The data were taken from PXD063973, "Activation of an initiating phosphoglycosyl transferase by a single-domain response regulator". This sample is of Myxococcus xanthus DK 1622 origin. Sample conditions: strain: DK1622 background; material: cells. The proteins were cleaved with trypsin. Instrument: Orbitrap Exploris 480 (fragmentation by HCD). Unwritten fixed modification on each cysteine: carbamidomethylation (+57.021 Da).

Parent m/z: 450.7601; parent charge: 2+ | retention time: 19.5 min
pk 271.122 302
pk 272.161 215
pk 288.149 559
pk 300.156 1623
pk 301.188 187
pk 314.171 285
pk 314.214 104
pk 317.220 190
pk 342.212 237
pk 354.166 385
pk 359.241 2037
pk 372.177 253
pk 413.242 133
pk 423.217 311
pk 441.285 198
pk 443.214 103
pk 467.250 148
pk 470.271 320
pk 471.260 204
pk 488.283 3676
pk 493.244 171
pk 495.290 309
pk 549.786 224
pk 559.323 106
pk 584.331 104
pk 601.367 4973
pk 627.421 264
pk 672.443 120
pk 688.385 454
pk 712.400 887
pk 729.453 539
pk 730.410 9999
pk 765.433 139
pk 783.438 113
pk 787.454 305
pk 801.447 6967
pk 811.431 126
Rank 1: VAELELAR [99%]
Molecular formula: C39H69N11O13; Calculated monoisotopic mass: 899.5076 Da; Error: -2.2 ppm; Backbone bonds with an ion: 5 of 7; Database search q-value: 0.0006; Source protein: Adventurous-gliding motility protein Z (aglZ, Q1D823); Position in protein: 1280-1287; Taxon: Myxococcus xanthus; Neutral mass: 899.506 Da; Stretches of unproven order: L6-R8
Peak identities:
  359.241 y3
  488.283 y4
  601.367 y5
  301.188 y5^2
  730.410 y6
  801.447 y7
  300.156 b3
  413.242 b4
  342.212 y3-17
  470.271 y4-18
  471.260 y4-17
  712.400 y6-18
  783.438 y7-18
  272.161 a3
  314.171 internal AEL
  354.166 internal ELE-18
  372.177 internal ELE
  443.214 internal AELE